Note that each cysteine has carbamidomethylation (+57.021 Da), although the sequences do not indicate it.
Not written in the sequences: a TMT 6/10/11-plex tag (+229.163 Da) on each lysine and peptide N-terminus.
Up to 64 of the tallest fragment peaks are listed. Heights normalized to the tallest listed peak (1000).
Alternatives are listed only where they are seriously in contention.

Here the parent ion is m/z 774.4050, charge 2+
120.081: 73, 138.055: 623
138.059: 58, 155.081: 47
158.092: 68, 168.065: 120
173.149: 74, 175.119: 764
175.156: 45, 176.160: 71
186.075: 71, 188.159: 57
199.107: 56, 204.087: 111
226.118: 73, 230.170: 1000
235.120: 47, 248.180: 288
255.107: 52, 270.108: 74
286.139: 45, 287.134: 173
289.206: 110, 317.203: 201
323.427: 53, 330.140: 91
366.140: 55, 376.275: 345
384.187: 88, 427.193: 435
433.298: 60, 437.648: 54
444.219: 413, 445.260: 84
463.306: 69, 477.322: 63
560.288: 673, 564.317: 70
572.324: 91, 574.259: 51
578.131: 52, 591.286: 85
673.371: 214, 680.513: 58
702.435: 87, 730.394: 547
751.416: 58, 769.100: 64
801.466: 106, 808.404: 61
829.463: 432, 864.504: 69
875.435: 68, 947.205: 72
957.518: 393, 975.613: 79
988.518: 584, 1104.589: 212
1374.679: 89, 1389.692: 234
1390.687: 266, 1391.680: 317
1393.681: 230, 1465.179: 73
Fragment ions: 175.12 [y1 +R] | 444.22 [y4 +PGD] | 591.29 [y5 +F] | 875.44 [y8 +GVQ] | 988.52 [y9 +L] | 317.20 [b1 +S] | 445.26 [b2 +Q] | 560.29 [b3 +D] | 673.37 [b4 +L] | 730.39 [b5 +G] | 829.46 [b6 +V] | 957.52 [b7 +Q] | 1104.59 [b8 +F] | 158.09 [y1-NH3] | 330.14 [y3-NH3] | 427.19 [y4-NH3] | 574.26 [y5-NH3] | 289.21 [a1] | 801.47 [a6] | 155.08 [internal PG] | 270.11 [internal PGD] | 286.14 [internal DLG] | 120.08 [F immonium] | 230.17 [whole tag]
Rank 1: SQDLGVQFPGDR
Confidence: 0.99
Modified residues: only the fixed ones; Chemical formula: C64[13C]4H107N18[15N]O22; Monoisotopic mass: 1546.7943 Da; Backbone bonds with an ion: 9 of 11; Source protein: Protein capicua homolog (CIC, Q96RK0); Order not shown by the fragments: P9-D11

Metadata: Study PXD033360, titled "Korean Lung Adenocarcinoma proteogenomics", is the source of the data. Sample origin: Homo sapiens. Enzyme: trypsin. The instrument was Q Exactive, and the fragmentation method was HCD.